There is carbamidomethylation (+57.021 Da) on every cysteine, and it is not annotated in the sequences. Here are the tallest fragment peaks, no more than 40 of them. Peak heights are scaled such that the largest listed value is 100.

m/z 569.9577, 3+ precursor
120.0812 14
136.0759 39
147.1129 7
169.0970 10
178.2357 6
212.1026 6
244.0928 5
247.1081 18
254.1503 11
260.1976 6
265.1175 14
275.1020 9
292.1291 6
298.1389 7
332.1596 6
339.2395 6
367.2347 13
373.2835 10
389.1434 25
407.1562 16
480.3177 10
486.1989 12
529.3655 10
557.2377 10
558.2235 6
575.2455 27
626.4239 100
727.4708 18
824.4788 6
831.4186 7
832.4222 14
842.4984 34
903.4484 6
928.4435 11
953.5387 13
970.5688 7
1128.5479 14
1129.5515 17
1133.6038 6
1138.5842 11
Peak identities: 136.0759: imm Y, 147.1129: y1, 169.0970: internal PA, 212.1026: internal NP, 244.0928: internal QD, 254.1503: internal PGV, 260.1976: y2, 265.1175: a2, 275.1020: b2-H2O, 292.1291: internal YQ, 332.1596: internal PAY, 367.2347: internal PGVL, 373.2835: y3, 389.1434: b3-H2O, 407.1562: b3, 480.3177: internal PGVLL, 486.1989: b4-H2O, 529.3655: y5, 557.2377: b5-H2O, 558.2235: b5-NH3, 575.2455: b5, 626.4239: y6, 727.4708: y7, 842.4984: y8, 953.5387: y9-NH3
Interpretation: EYNPAYQDTPGVLLK
Match confidence: secure, 99%
Mods: none
Monoisotopic mass: 1706.8516 Da
Error: -0.2 ppm
Share of listed intensity explained: 74%
Bond coverage: 9 of 14
Source protein: Endoribonuclease Dicer (LOC113498214, A0A7E5W011)
Species: Trichoplusia ni
Neutral mass: 1706.851 Da

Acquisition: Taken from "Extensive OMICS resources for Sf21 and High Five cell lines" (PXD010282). Organisms in this study: Spodoptera frugiperda and Trichoplusia ni. Conditions of this sample: strain: High Five; material: cells; extract: tryptic peptides, high pH reversed-phase prefractionated; method: MaxQuant Andromeda peak list, HCD FTMS. The digesting enzyme was trypsin. Fragments with a clear isotope pattern were recalculated as singly charged ions.